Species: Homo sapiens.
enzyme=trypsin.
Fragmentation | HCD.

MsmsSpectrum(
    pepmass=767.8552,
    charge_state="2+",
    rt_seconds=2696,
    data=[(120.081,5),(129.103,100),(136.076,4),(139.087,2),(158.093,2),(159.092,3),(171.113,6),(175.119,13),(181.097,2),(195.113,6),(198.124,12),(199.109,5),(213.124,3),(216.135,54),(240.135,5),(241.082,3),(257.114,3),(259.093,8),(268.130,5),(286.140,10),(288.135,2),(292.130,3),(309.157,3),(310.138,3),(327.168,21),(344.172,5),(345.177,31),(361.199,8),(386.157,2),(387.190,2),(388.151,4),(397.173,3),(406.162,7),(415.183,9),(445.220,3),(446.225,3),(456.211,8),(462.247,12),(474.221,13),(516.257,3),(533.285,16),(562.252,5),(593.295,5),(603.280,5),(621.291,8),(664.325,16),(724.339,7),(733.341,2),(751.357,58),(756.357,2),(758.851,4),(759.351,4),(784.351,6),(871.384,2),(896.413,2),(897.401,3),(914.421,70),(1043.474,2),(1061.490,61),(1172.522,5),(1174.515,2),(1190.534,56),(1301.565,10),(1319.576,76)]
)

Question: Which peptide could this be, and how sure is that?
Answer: SKEEFYSMATWR
Probability correct: 0.99

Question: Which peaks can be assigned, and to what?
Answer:
y1 175.119
y2 361.199
y3 462.247
y4 533.285
y5 664.325
y6 751.357
y7 914.421
y8 1061.490
y9 1190.534
y10 1319.576
y11++ 724.339
b2 216.135
b3 345.177
b4 474.221
b5 621.291
b6 784.351
b7 871.384
b10 1174.515
y1-NH3 158.093
y2-NH3 344.172
y3-NH3 445.220
y4-NH3 516.257
y6-H2O 733.341
y7-H2O 896.413
y7-NH3 897.401
y8-H2O 1043.474
y9-H2O 1172.522
y10-H2O 1301.565
b2-H2O 198.124
b2-NH3 199.109
b3-H2O 327.168
b4-H2O 456.211
b5-H2O 603.280
a4 446.225
a5 593.295
a6 756.357
p-H2O++ 758.851
int EE-H2O 241.082
int EE 259.093
int TW 288.135
int KEE 387.190
int EEF-H2O 388.151
int EEF 406.162
imm. F 120.081
imm. Y 136.076
imm. W 159.092
p-H2O++ isotope 759.351

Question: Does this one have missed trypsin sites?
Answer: The missed-cleavage count is 1, with no cut after K2.

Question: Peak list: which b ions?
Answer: b2, b3, b4, b5, b6, b7 and b10.

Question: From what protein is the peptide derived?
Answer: Villin-like protein (VILL, O15195), residues 834 to 845.

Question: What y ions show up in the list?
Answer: y1, y2, y3, y4, y5, y6, y7, y8, y9, y10 and y11.